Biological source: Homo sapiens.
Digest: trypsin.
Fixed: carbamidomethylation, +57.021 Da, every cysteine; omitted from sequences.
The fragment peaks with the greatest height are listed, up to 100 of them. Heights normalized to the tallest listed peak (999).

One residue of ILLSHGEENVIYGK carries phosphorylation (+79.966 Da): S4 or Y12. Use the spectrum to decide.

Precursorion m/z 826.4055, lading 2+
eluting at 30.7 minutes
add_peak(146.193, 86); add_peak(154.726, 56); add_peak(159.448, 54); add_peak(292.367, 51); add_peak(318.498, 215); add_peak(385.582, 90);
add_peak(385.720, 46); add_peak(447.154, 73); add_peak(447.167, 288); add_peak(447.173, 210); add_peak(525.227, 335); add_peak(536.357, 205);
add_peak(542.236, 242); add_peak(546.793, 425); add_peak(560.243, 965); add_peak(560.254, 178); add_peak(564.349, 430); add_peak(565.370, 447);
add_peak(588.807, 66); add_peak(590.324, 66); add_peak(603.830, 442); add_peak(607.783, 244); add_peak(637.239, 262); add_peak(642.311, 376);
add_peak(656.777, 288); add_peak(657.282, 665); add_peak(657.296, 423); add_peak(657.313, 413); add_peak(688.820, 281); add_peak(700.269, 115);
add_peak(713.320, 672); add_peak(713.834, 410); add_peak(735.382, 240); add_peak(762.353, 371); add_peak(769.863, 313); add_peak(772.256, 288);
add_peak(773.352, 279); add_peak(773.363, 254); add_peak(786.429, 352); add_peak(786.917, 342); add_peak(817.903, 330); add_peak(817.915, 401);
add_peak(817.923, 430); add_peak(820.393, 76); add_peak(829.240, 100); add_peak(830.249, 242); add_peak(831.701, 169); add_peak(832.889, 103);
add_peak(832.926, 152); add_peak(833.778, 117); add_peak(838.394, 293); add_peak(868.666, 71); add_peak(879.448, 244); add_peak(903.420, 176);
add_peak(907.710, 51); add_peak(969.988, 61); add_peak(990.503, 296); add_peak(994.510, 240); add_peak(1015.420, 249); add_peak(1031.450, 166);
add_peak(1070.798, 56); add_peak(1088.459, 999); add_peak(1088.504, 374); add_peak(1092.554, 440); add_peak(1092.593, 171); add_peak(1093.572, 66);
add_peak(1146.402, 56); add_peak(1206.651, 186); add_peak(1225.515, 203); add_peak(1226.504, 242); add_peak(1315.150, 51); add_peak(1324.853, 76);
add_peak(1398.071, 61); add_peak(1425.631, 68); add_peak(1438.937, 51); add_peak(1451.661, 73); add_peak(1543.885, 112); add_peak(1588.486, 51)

Fits Y12, not S4: y4 at 560.243, y9 at 1088.459 and b10 at 1092.554. The location is Y12: ILLSHGEENVIY[+79.9663]GK.

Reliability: secure
Annotation: 1088.459 (y9), 560.243 (y4), 713.320 (y12 2+), 1092.554 (b10), 564.349 (b5), 546.793 (b10 2+), 817.903 (p-NH3 2+), 769.863 (y13 2+), 447.167 (y3), 656.777 (y11 2+), 773.363 (y6), 879.448 (b8), 542.236 (y4-H2O), 1225.515 (y10), 1031.450 (y8), 1425.631 (y12)